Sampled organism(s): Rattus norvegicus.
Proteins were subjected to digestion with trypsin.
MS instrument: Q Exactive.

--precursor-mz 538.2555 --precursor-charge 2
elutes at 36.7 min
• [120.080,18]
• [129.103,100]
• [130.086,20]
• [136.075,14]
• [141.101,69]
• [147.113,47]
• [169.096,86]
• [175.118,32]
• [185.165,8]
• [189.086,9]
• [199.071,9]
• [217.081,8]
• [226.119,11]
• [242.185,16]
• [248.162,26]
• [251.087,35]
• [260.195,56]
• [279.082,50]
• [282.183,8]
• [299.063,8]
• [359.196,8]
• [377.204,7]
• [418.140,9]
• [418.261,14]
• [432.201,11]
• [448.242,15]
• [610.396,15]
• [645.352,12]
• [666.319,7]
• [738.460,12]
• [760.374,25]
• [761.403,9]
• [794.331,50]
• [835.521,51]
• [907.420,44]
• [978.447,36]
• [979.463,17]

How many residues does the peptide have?
It contains 10 residues.

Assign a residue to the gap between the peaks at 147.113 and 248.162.
A difference of 101.049 is observed; it matches threonine (T), residue mass 101.048.

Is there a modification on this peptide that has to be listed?
Yes, list carbamidomethylation on C5.

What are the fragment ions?
ion	m/z
y1	147.113
y2	248.162
y3	377.204
y4	448.242
y7	794.331
y8	907.420
y9	978.447
b2	169.096
b3	282.183
y1-H2O	129.103
y1-NH3	130.086
y3-H2O	359.196
a2	141.101
internal-GC[Carbamidomethyl]EA	418.140

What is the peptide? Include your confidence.
1. PALGC[Carbamidomethyl]EAETK - 99%

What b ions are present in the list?
b2 and b3.